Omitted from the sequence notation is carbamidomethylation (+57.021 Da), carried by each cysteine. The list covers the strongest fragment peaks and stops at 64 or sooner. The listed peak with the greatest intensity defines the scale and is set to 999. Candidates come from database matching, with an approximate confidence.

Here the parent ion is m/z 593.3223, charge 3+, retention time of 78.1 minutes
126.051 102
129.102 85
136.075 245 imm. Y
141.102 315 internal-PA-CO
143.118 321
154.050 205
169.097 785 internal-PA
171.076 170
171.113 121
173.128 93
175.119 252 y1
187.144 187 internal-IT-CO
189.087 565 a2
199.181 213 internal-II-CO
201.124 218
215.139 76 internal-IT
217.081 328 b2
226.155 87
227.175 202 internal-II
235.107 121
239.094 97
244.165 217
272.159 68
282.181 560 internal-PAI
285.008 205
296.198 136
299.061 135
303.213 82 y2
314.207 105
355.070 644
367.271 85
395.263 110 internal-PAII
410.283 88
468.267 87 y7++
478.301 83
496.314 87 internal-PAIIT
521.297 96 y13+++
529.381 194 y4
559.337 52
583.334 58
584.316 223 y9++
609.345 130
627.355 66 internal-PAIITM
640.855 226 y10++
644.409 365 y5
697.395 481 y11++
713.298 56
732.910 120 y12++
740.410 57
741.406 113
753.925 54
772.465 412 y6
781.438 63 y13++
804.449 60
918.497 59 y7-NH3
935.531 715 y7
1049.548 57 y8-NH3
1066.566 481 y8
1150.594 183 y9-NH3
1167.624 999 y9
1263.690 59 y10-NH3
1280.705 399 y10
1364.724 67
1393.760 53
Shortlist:
1. SEPAIITMYQDLLKR | confident, 99%
Modifications: none | Elemental formula: C79H132N20O24S | Intensity explained: 69% | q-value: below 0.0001 | Protein: Uncharacterized protein (SMACR_06580, A0A8S8ZPQ5) | Protein positions: 390-404 | Species: Sordaria macrospora | Observed mass: 1776.945 Da

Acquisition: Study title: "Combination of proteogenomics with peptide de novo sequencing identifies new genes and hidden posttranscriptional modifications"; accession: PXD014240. Sample organism: Sordaria macrospora. Recorded for this sample: strain: R19027 (wild type); genotype: wild type; genome: PRJNA391581; material: mycelium; time: 7 days; medium: BMM liquid medium; method: trypsin digestion, pH 8. Proteins were subjected to digestion with trypsin.